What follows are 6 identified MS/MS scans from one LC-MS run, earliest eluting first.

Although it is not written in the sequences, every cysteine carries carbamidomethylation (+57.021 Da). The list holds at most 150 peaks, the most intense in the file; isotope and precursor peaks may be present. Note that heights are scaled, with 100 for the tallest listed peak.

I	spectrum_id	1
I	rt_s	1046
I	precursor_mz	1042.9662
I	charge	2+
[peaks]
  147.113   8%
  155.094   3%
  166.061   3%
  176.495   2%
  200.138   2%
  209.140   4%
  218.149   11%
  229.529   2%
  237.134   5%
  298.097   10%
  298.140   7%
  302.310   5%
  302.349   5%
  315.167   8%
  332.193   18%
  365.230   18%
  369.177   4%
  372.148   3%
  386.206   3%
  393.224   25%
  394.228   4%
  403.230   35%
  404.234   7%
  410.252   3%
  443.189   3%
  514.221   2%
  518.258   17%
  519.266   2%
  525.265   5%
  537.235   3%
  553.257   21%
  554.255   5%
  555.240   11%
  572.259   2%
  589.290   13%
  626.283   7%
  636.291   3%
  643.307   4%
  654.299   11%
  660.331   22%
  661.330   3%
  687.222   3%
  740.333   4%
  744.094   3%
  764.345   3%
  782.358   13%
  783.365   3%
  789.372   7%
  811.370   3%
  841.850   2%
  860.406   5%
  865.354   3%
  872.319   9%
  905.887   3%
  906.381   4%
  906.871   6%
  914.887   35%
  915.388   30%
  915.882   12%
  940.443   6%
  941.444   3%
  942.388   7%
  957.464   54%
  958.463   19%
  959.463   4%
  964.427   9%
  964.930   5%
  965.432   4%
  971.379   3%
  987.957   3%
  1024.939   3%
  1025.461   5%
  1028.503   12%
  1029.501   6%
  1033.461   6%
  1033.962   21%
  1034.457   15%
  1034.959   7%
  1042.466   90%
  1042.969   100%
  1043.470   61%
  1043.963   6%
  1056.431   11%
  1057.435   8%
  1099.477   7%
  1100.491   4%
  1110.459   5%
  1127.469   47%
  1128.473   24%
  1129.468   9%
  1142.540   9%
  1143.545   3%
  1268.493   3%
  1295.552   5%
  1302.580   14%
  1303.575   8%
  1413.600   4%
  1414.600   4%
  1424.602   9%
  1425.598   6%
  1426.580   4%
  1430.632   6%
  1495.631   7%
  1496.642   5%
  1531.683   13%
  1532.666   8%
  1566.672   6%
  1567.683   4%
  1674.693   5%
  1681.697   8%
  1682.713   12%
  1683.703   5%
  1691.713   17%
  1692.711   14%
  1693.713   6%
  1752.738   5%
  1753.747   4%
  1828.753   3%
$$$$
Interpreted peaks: 147.113 (y1 +K) | 218.149 (y2 +A) | 332.193 (y3 +N) | 403.230 (y4 +A) | 518.258 (y5 +D) | 589.290 (y6 +A) | 660.331 (y7 +A) | 789.372 (y8 +E) | 860.406 (y9 +A) | 957.464 (y10 +P) | 1028.503 (y11 +A) | 1142.540 (y12 +N) | 1302.580 (y13 +C) | 1430.632 (y14 +Q) | 1531.683 (y15 +T) | 1691.713 (y16 +C) | 1828.753 (y17 +H) | 914.887 (y17++) | 964.427 (y18++ +V) | 393.224 (b4) | 553.257 (b5 +C) | 654.299 (b6 +T) | 782.358 (b7 +Q) | 942.388 (b8 +C) | 1056.431 (b9 +N) | 1127.469 (b10 +A) | 1295.552 (b12 +PA) | 1424.602 (b13 +E) | 1495.631 (b14 +A) | 1566.672 (b15 +A) | 1681.697 (b16 +D) | 1752.738 (b17 +A) | 200.138 (y2-H2O) | 315.167 (y3-NH3) | 386.206 (y4-NH3) | 572.259 (y6-NH3) | 643.307 (y7-NH3) | 940.443 (y10-NH3) | 1413.600 (y14-NH3) | 1674.693 (y16-NH3) | 905.887 (y17-H2O++) | 906.381 (y17-NH3++) | 636.291 (b6-H2O) | 764.345 (b7-H2O) | 1110.459 (b10-NH3) | 555.240 (b10-H2O++) | 365.230 (a4) | 1099.477 (a10) | 1033.461 (parent-H2O++) | 1033.962 (parent-NH3++) | 1042.466 (parent++) | 209.140 (VH-CO internal) | 237.134 (VH internal) | 298.097 (HC internal) | 298.140 (PAE internal) | 369.177 (APAE internal) | 372.148 (ADAN internal) | 394.228 (b4 M+1) | 404.234 (y4 M+1) | 661.330 (y7 M+1) | 783.365 (b7 M+1) | 915.388 (y17++ M+1) | 915.882 (y17++ M+2) | 941.444 (y10-NH3 M+1) | 958.463 (y10 M+1) | 959.463 (y10 M+2) | 964.930 (y18++ M+1) | 965.432 (y18++ M+2) | 1029.501 (y11 M+1) | 1034.457 (parent-NH3++ M+1) | 1034.959 (parent-NH3++ M+2) | 1042.969 (parent++ M+1) | 1043.470 (parent++ M+2) | 1043.963 (parent++ M+3) | 1057.435 (b9 M+1) | 1128.473 (b10 M+1) | 1129.468 (b10 M+2) | 1143.545 (y12 M+1) | 1303.575 (y13 M+1) | 1414.600 (y14-NH3 M+1) | 1425.598 (b13 M+1) | 1496.642 (b14 M+1) | 1567.683 (b15 M+1) | 1682.713 (b16 M+1) | 1683.703 (b16 M+2) | 1692.711 (y16 M+1) | 1693.713 (y16 M+2) | 1753.747 (b17 M+1)
Putative peptide: GVVHCTQCNAPAEAADANAK via the M+1 peak 99%
Theoretical neutral mass: 2082.9211 Da
Residues the ladder does not order: G1-V2

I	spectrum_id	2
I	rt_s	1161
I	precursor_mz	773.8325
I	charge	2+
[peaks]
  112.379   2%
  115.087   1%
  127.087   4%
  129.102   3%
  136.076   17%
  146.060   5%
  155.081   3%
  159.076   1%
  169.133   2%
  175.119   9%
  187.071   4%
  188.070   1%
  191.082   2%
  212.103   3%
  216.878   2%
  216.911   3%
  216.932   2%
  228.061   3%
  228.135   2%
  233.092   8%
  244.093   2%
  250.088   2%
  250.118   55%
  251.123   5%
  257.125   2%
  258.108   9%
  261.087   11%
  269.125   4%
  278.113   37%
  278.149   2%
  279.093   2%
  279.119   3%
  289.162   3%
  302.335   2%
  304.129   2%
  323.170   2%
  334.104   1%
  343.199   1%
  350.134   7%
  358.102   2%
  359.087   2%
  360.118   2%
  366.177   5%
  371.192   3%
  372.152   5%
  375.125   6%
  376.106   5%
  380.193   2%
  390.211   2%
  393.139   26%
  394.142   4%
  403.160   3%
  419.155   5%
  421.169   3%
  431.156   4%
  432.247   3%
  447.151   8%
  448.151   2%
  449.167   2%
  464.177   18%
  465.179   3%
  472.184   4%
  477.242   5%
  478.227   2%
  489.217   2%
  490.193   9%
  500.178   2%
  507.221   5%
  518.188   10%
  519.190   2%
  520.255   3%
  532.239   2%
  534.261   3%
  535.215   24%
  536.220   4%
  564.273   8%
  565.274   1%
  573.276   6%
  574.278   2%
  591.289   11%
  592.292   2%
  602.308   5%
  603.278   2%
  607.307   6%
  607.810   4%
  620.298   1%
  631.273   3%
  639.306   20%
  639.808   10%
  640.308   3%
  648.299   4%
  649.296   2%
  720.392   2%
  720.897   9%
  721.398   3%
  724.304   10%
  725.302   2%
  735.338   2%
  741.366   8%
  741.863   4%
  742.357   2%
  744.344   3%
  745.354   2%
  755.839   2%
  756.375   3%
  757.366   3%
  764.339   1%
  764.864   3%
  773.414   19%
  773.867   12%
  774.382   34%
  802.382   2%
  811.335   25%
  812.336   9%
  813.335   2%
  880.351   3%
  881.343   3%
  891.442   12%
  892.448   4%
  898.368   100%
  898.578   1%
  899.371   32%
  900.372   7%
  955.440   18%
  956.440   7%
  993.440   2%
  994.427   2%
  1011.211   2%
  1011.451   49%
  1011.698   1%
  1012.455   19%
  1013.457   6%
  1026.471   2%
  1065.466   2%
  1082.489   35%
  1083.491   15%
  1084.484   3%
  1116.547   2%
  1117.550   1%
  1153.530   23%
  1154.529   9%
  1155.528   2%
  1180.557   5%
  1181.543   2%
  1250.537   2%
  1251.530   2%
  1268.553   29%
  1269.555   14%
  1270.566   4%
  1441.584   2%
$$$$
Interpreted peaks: 175.119 (y1 +R) | 289.162 (y2 +N) | 390.211 (y3 +T) | 477.242 (y4 +S) | 564.273 (y5 +S) | 724.304 (y6 +C) | 811.335 (y7 +S) | 898.368 (y8 +S) | 1011.451 (y9 +I) | 1082.489 (y10 +A) | 1153.530 (y11 +A) | 1268.553 (y12 +D) | 278.113 (b2 +NY) | 393.139 (b3 +D) | 464.177 (b4 +A) | 535.215 (b5 +A) | 648.299 (b6 +I) | 880.351 (y8-H2O) | 881.343 (y8-NH3) | 993.440 (y9-H2O) | 994.427 (y9-NH3) | 1065.466 (y10-NH3) | 1250.537 (y12-H2O) | 1251.530 (y12-NH3) | 261.087 (b2-NH3) | 447.151 (b4-NH3) | 518.188 (b5-NH3) | 631.273 (b6-NH3) | 250.118 (a2) | 507.221 (a5) | 159.076 (DA-CO internal) | 187.071 (DA internal) | 258.108 (DAA internal) | 343.199 (AAIS internal) | 350.134 (YDA internal) | 371.192 (DAAI internal) | 421.169 (YDAA internal) | 136.076 (Imm-Y) | 251.123 (a2 M+1) | 279.119 (b2 M+1) | 394.142 (b3 M+1) | 448.151 (b4-NH3 M+1) | 465.179 (b4 M+1) | 519.190 (b5-NH3 M+1) | 536.220 (b5 M+1) | 565.274 (y5 M+1) | 725.302 (y6 M+1) | 812.336 (y7 M+1) | 813.335 (y7 M+2) | 899.371 (y8 M+1) | 900.372 (y8 M+2) | 1012.455 (y9 M+1) | 1013.457 (y9 M+2) | 1083.491 (y10 M+1) | 1154.529 (y11 M+1) | 1155.528 (y11 M+2) | 1269.555 (y12 M+1) | 1270.566 (y12 M+2)
Putative peptide: NYDAAISSCSSTNR via the M+1 peak 99%
Theoretical neutral mass: 1544.6525 Da
Residues the ladder does not order: N1-Y2

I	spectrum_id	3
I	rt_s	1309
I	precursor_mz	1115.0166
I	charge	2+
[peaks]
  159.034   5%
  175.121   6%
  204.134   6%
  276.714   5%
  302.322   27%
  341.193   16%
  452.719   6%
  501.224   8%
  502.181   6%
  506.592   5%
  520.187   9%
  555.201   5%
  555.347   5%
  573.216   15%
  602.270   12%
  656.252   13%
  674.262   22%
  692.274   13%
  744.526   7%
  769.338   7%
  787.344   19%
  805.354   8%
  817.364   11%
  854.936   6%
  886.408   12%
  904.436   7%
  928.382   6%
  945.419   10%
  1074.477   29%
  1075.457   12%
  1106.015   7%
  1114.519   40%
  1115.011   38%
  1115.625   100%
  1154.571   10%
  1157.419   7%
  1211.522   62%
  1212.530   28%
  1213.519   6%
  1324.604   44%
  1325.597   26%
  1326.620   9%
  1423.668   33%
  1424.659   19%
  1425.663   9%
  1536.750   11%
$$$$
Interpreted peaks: 204.134 (y2 +GK) | 341.193 (y3 +H) | 501.224 (y4 +C) | 602.270 (y5 +T) | 817.364 (y7 +SQ) | 945.419 (y8 +Q) | 1211.522 (y10 +HE) | 1324.604 (y11 +I) | 1423.668 (y12 +V) | 1536.750 (y13 +I) | 520.187 (b5) | 692.274 (b7 +AT) | 805.354 (b8 +I) | 1154.571 (b11 +VIH) | 502.181 (b5-H2O) | 573.216 (b6-H2O) | 674.262 (b7-H2O) | 787.344 (b8-H2O) | 886.408 (b9-H2O) | 1114.519 (parent++) | 1115.011 (parent++ M+1) | 1212.530 (y10 M+1) | 1325.597 (y11 M+1)
Putative peptide: TTDSDATIVIHEQSQTCHGK via the M+1 peak 99%
Theoretical neutral mass: 2227.0175 Da
Residues the ladder does not order: T1-D5, A6-T7, S14-Q15, G19-K20

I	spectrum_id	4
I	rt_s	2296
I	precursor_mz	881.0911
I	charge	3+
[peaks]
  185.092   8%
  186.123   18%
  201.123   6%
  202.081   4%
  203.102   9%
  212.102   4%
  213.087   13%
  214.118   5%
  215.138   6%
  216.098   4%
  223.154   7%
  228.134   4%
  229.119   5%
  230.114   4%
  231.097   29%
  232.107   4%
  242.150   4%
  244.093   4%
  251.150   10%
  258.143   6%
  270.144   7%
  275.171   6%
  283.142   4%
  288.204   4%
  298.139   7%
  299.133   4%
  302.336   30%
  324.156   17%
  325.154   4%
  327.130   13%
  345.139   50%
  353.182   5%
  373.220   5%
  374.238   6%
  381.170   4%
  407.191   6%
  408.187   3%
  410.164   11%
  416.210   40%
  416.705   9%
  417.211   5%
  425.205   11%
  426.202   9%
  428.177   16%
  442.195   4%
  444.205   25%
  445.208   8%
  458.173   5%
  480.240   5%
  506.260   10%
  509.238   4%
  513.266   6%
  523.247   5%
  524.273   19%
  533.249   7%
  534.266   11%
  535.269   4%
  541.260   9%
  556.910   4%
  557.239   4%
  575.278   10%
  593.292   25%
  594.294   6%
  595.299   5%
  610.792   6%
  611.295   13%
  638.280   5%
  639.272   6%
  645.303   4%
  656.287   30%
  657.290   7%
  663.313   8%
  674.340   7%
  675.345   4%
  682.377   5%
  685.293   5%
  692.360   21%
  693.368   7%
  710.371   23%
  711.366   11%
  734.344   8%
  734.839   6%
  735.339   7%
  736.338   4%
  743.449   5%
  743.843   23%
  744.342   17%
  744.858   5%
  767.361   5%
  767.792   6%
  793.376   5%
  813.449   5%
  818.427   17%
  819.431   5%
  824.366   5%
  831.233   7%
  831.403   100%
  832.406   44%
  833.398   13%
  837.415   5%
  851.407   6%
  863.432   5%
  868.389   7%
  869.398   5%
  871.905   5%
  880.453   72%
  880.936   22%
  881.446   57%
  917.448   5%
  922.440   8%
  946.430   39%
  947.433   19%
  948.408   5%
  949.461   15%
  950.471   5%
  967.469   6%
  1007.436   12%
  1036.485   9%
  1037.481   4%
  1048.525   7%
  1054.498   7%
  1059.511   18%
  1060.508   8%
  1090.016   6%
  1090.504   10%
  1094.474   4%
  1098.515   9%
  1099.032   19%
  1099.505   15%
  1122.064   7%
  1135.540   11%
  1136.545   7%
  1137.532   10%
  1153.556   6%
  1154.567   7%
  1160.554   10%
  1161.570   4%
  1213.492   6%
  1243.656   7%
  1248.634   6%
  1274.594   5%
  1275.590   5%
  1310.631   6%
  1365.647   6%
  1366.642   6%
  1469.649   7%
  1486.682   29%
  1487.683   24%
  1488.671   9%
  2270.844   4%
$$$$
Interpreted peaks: 275.171 (y2 +QK) | 374.238 (y3 +V) | 534.266 (y4 +C) | 663.313 (y5 +E) | 734.344 (y6 +A) | 831.403 (y7 +P) | 416.210 (y7++) | 946.430 (y8 +D) | 1059.511 (y9 +L) | 1160.554 (y10 +T) | 1274.594 (y11 +N) | 1486.682 (y13 +PD) | 743.843 (y13++) | 793.376 (y14++ +V) | 1098.515 (y20++) | 231.097 (b2 +TE) | 345.139 (b3 +N) | 444.205 (b4 +V) | 541.260 (b5 +P) | 767.361 (b7 +PE) | 868.389 (b8 +T) | 967.469 (b9 +V) | 1054.498 (b10 +S) | 1153.556 (b11 +V) | 1365.647 (b13 +PD) | 258.143 (y2-NH3) | 645.303 (y5-H2O) | 407.191 (y7-H2O++) | 1469.649 (y13-NH3) | 1090.016 (y20-NH3++) | 213.087 (b2-H2O) | 327.130 (b3-H2O) | 426.202 (b4-H2O) | 523.247 (b5-H2O) | 949.461 (b9-H2O) | 1036.485 (b10-H2O) | 1135.540 (b11-H2O) | 203.102 (a2) | 513.266 (a5) | 186.123 (NV-CO internal) | 201.123 (TV internal) | 214.118 (NV internal) | 215.138 (TL internal) | 216.098 (NT internal) | 228.134 (VQ internal) | 229.119 (LD internal) | 244.093 (EN internal) | 298.139 (PAE internal) | 324.156 (PPE internal) | 428.177 (PDNT internal) | 524.273 (PPETV internal) | 557.239 (PAECV internal) | 656.287 (PDNTLD internal) | 685.293 (PAECVQ internal) | 445.208 (b4 M+1) | 535.269 (y4 M+1) | 657.290 (PDNTLD internal M+1) | 744.342 (y13++ M+1) | 832.406 (y7 M+1) | 869.398 (b8 M+1) | 947.433 (y8 M+1) | 950.471 (b9-H2O M+1) | 1037.481 (b10-H2O M+1) | 1060.508 (y9 M+1) | 1136.545 (b11-H2O M+1) | 1154.567 (b11 M+1) | 1275.590 (y11 M+1) | 1366.642 (b13 M+1) | 1487.683 (y13 M+1)
Putative peptide: TENVPPETVSVPDNTLDPAECVQK via the M+2 peak 99%
Theoretical neutral mass: 2638.2432 Da
Residues the ladder does not order: T1-E2, P6-E7, P12-D13, Q23-K24

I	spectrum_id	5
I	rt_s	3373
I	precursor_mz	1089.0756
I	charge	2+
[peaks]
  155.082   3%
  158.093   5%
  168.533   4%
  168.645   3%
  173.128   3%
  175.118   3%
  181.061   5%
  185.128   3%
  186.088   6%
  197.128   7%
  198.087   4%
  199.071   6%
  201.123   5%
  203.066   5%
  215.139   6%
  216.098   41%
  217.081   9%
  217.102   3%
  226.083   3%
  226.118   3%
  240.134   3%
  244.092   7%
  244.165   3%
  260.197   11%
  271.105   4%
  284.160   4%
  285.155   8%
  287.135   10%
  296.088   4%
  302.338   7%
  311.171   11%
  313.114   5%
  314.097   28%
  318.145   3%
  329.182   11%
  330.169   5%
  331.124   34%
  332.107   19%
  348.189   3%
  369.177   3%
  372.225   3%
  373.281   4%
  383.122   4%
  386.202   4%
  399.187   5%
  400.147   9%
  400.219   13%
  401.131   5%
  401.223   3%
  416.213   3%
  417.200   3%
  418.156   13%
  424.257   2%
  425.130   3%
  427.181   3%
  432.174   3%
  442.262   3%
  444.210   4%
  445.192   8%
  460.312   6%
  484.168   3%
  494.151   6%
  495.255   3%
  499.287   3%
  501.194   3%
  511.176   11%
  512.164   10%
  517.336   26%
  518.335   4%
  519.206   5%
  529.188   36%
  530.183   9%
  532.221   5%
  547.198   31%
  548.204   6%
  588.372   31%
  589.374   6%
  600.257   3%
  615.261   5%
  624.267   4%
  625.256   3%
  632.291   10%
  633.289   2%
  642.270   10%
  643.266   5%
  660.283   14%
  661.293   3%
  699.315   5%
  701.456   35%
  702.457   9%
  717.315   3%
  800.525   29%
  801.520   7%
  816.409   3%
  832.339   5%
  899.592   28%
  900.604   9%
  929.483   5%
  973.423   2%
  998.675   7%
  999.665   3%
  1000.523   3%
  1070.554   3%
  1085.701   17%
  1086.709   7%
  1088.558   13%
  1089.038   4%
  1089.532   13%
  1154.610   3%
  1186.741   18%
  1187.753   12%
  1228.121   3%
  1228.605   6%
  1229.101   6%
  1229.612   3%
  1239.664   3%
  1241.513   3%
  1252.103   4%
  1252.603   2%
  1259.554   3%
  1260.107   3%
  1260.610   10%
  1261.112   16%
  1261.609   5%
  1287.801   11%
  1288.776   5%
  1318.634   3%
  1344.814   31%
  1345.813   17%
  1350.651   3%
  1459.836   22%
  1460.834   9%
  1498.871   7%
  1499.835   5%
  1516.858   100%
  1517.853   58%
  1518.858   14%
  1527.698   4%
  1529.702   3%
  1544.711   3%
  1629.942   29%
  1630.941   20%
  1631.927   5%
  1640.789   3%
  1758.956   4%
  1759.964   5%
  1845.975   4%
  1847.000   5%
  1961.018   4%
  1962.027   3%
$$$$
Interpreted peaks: 260.197 (y2 +LK) | 373.281 (y3 +I) | 460.312 (y4 +S) | 517.336 (y5 +G) | 588.372 (y6 +A) | 701.456 (y7 +L) | 800.525 (y8 +V) | 899.592 (y9 +V) | 1085.701 (y11 +SV) | 1186.741 (y12 +T) | 1287.801 (y13 +T) | 1344.814 (y14 +G) | 1459.836 (y15 +D) | 1516.858 (y16 +G) | 1629.942 (y17 +I) | 216.098 (b2 +SQ) | 331.124 (b3 +D) | 418.156 (b4 +S) | 547.198 (b5 +E) | 660.283 (b6 +I) | 832.339 (b8 +GD) | 1499.835 (y16-NH3) | 198.087 (b2-H2O) | 199.071 (b2-NH3) | 313.114 (b3-H2O) | 314.097 (b3-NH3) | 400.147 (b4-H2O) | 401.131 (b4-NH3) | 529.188 (b5-H2O) | 642.270 (b6-H2O) | 519.206 (a5) | 632.291 (a6) | 173.128 (SI-CO internal) | 185.128 (LA internal) | 201.123 (SI internal) | 203.066 (DS internal) | 217.081 (SE internal) | 244.092 (QD internal) | 329.182 (LAGS internal) | 332.107 (DSE internal) | 445.192 (DSEI internal) | 217.102 (b2 M+1) | 518.335 (y5 M+1) | 548.204 (b5 M+1) | 589.374 (y6 M+1) | 633.289 (a6 M+1) | 702.457 (y7 M+1) | 1086.709 (y11 M+1) | 1187.753 (y12 M+1) | 1345.813 (y14 M+1) | 1460.834 (y15 M+1) | 1517.853 (y16 M+1) | 1518.858 (y16 M+2) | 1630.941 (y17 M+1)
Putative peptide: SQDSEIGDGTTSVVVLAGSILK via the M+1 peak 99%
Theoretical neutral mass: 2175.1271 Da
Residues the ladder does not order: S1-Q2, S12-V13, L21-K22

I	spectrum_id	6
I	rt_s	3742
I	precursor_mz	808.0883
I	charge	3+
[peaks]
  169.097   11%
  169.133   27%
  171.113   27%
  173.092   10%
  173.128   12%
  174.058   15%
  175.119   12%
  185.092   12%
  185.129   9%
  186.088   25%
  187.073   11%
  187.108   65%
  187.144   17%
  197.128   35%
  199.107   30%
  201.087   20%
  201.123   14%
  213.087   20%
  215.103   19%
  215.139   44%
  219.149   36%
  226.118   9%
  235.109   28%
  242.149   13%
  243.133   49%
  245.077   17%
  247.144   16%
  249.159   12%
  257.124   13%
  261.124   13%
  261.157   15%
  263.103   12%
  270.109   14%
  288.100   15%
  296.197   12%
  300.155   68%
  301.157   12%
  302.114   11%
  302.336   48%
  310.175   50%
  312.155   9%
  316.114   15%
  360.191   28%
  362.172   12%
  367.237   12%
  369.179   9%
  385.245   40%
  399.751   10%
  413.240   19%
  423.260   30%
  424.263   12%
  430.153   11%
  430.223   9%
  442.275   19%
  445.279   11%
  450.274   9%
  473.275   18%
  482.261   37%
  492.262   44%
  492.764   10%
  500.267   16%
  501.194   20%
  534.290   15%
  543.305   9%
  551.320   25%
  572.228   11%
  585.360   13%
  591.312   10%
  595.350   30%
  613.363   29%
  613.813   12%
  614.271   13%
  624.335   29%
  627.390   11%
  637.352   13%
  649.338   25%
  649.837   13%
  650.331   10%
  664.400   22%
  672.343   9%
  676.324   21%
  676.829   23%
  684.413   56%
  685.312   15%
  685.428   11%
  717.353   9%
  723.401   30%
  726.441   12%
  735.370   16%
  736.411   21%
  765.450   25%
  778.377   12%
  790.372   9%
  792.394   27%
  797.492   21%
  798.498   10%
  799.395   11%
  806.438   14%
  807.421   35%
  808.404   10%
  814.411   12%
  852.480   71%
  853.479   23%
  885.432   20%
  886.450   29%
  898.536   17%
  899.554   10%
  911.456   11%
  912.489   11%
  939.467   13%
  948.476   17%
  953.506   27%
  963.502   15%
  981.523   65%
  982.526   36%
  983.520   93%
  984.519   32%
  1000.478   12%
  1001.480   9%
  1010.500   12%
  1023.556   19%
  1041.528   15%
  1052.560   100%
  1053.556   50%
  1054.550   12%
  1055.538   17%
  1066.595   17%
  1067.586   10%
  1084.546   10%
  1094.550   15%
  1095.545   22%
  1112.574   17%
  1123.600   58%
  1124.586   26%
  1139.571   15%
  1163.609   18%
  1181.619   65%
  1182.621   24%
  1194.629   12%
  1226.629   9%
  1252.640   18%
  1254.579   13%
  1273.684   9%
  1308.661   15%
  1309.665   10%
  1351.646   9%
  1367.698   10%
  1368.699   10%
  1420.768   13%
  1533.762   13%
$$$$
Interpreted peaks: 310.175 (y2 +YK) | 423.260 (y3 +L) | 551.320 (y4 +Q) | 664.400 (y5 +L) | 765.450 (y6 +T) | 852.480 (y7 +S) | 981.523 (y8 +E) | 1052.560 (y9 +A) | 1123.600 (y10 +A) | 1194.629 (y11 +A) | 1308.661 (y12 +N) | 243.133 (b2 +LE) | 300.155 (b3 +G) | 413.240 (b4 +I) | 500.267 (b5 +S) | 613.363 (b6 +I) | 726.441 (b7 +L) | 912.489 (b9 +AD) | 1041.528 (b10 +E) | 1112.574 (b11 +A) | 1226.629 (b12 +N) | 1368.699 (b14 +AA) | 534.290 (y4-NH3) | 963.502 (y8-H2O) | 482.261 (b5-H2O) | 595.350 (b6-H2O) | 1094.550 (b11-H2O) | 1351.646 (b14-NH3) | 215.139 (a2) | 385.245 (a4) | 585.360 (a6) | 807.421 (parent+++) | 257.124 (ANA internal) | 316.114 (ADE internal) | 430.153 (DEAN internal) | 301.157 (b3 M+1) | 424.263 (y3 M+1) | 853.479 (y7 M+1) | 982.526 (y8 M+1) | 1053.556 (y9 M+1) | 1095.545 (b11-H2O M+1) | 1309.665 (y12 M+1)
Putative peptide: LEGISILADEANAAAESTLQLYK via the M+2 peak 98%
Theoretical neutral mass: 2419.2482 Da
Residues the ladder does not order: L1-E2, A8-D9, Y22-K23

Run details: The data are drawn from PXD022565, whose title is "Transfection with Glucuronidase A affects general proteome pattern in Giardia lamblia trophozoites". The sample was taken from Giardia duodenalis assemblage B. The study tests how stable transfection with a plasmid expressing a foreign gene (E. coli glucuronidase A, GusA, with a puromycin resistance marker) changes the whole proteome of Giardia lamblia WBC6 trophozoites. Untransfected and GusA-transfected trophozoites were compared by label-free shotgun proteomics with three biological replicates each and three repeat injections. The digest was prepared with trypsin. MS/MS on Q Exactive HF, fragmentation by HCD.